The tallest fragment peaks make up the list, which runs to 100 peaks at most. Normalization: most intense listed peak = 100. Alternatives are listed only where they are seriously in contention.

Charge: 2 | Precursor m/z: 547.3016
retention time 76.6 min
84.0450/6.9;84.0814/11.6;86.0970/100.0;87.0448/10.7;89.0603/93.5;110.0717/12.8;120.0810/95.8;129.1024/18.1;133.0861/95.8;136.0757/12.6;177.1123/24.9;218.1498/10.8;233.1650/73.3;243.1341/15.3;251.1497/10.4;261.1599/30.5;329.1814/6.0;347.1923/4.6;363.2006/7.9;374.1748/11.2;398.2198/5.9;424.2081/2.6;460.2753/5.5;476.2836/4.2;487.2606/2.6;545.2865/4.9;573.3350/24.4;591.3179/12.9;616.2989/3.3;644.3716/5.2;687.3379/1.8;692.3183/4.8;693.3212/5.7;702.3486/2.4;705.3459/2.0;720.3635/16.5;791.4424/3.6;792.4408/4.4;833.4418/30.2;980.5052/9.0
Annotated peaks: y2 218.1498, y3 347.1923, y4 460.2753, y5 591.3179, y6 720.3635, y7 833.4418, y8 980.5052, b2 261.1599, y1-18 129.1024, y3-18 329.1814, y6-18 702.3486, a2 233.1650, int LE 243.1341, int LEM 374.1748, int LEML 487.2606, imm. E-18 84.0450, imm. K-17 84.0814, imm. L/I 86.0970, imm. F 120.0810
Proposed peptide: LFLEMLEAK
Reliability: secure
Lower-ranked matches: none in contention
Precursor error: -0.2 ppm
Cleavages seen: 7 of 8
Neutral mass: 1092.589 Da

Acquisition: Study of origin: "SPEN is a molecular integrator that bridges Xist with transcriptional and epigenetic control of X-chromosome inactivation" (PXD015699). Organism of origin: Mus musculus. Sample conditions: material: nuclear extract; extract: GFP-trap immunoprecipitate. Protein digestion was performed with trypsin. Setup: Q Exactive HF-X, HCD.